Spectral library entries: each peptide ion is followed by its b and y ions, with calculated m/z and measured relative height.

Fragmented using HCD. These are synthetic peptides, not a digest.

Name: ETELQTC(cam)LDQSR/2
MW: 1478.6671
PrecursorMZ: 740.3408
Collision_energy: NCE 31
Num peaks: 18
175.12 37 y1
231.10 27 b2
262.15 14 y2
360.14 36 b3
390.21 38 y3
473.22 4 b4
505.24 30 y4
560.77 4 y9++
601.28 3 b5
618.32 20 y5
702.33 3 b6
778.35 45 y6
862.36 5 b7
879.40 100 y7
975.45 1 b8
1007.46 56 y8
1120.54 23 y9
1249.58 11 y10

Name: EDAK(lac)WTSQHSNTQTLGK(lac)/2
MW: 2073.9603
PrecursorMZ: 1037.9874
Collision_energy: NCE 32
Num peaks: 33
110.07 1 H immonium
219.13 34 y1
245.08 1 b2
276.16 100 y2
316.11 4 b3
389.24 22 y3
490.29 9 y4
516.23 10 b4
593.30 1 y10++
618.35 4 y5
678.79 1 b11++
702.31 7 b5
729.32 2 b12++
793.35 1 b13++
803.36 1 b6
833.44 1 y7
843.87 5 b14++
900.41 1 b15++
920.47 1 y8
928.92 1 b16++
1018.45 1 b8
1057.53 1 y9
1155.51 5 b9
1185.59 1 y10
1272.62 4 y11
1356.58 2 b11
1373.67 7 y12
1457.63 1 b12
1559.74 3 y13
1585.69 7 b13
1686.74 5 b14
1799.82 2 b15
1856.84 3 b16

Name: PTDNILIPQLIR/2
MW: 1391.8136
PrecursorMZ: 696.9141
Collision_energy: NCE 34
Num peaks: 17
175.12 13 y1
199.11 11 b2
288.20 3 y2
314.13 16 b3
401.29 2 y3
428.18 37 b4
529.35 2 y4
541.26 24 b5
626.40 99 y5
654.35 10 b6
739.48 41 y6
767.43 2 b7
852.57 100 y7
965.65 15 y8
1079.69 19 y9
1194.72 33 y10
1295.77 19 y11

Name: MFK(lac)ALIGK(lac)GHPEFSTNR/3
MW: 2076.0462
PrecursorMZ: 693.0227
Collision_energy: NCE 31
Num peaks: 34
175.12 27 y1
279.12 15 b2
289.16 3 y2
390.21 4 y3
425.71 7 y7++
477.24 16 y4
479.23 93 b3
494.24 9 y8++
517.29 1 b8++
522.75 4 y9++
550.27 18 b4
622.80 7 y10++
624.31 14 y5
651.32 84 y11++
663.35 5 b5
707.86 58 y12++
753.35 8 y6
764.40 42 y13++
799.92 69 y14++
800.91 16 b13++
833.46 1 b7
844.43 3 b14++
850.41 100 y7
894.95 1 b15++
899.98 28 y15++
973.51 5 y16++
987.46 18 y8
1033.58 1 b8
1044.49 26 y9
1090.60 1 b9
1244.60 2 y10
1301.62 20 y11
1414.71 6 y12
1527.79 1 y13

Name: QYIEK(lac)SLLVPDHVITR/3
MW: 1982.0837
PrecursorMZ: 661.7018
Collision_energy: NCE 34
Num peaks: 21
175.12 19 y1
276.17 2 y2
292.13 8 b2
313.19 9 y5++
370.71 3 y6++
389.25 6 y3
419.23 35 y7++
468.77 7 y8++
488.32 8 y4
581.85 1 y10++
625.37 31 y11++
625.38 31 y5
740.40 7 y6
821.40 3 b6
837.46 100 y7
934.49 2 b7
936.53 23 y8
1047.57 2 b8
1049.61 13 y9
1162.69 3 y10
1249.73 10 y11

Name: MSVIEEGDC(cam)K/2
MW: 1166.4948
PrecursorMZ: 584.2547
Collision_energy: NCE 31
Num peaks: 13
147.11 28 y1
219.08 33 b2
307.14 56 y2
318.15 35 b3
422.17 5 y3
425.68 7 y7++
479.19 27 y4
608.23 37 y5
737.28 100 y6
850.36 66 y7
949.43 31 y8
1021.40 3 b9
1036.46 35 y9

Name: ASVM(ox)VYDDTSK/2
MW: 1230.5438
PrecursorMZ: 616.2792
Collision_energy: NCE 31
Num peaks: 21
147.11 37 y1
159.08 21 b2
234.14 16 y2
258.14 30 b3
335.19 32 y3
405.18 26 b4
414.19 3 y7++
450.22 24 y4
487.71 22 y8++
504.25 4 b5
537.24 12 y9++
565.25 34 y5
580.76 1 y10++
728.31 100 y6
782.34 1 b7
827.38 100 y7
897.37 1 b8
974.41 57 y8
1073.48 7 y9
1085.45 1 b10
1160.51 2 y10